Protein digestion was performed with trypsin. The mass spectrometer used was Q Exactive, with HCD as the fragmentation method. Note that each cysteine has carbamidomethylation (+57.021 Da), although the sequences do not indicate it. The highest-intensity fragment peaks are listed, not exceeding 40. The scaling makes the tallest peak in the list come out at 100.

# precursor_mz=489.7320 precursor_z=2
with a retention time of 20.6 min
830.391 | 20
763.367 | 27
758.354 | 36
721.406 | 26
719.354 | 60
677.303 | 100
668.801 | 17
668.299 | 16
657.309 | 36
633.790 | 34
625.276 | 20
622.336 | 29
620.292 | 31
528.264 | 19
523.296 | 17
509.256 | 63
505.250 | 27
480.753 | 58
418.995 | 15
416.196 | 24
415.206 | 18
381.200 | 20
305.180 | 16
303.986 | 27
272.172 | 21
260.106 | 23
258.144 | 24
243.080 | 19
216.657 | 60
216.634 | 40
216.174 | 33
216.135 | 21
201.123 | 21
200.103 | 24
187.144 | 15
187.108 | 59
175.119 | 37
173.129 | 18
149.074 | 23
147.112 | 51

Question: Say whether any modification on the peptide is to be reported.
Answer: No modifications to list.

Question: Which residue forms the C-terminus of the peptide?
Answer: Lysine, symbol K.

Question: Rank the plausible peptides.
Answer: MQVDEASAK - strong, 95%

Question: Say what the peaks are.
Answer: {"y(1)": 147.11, "y(3)": 305.18, "y(6)": 620.29, "y(7)": 719.35, "b(2)": 260.11, "y(2)-17": 201.12, "y(8)-17": 830.39, "y(8)-18^2+": 415.21, "b(2)-17": 243.08}

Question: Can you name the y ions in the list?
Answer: y1, y3, y6 and y7.

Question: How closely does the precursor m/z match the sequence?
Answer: Using the theoretical m/z of 489.7317, one obtains an error of +0.7 ppm.

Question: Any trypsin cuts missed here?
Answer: No, none.

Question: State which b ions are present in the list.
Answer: b2.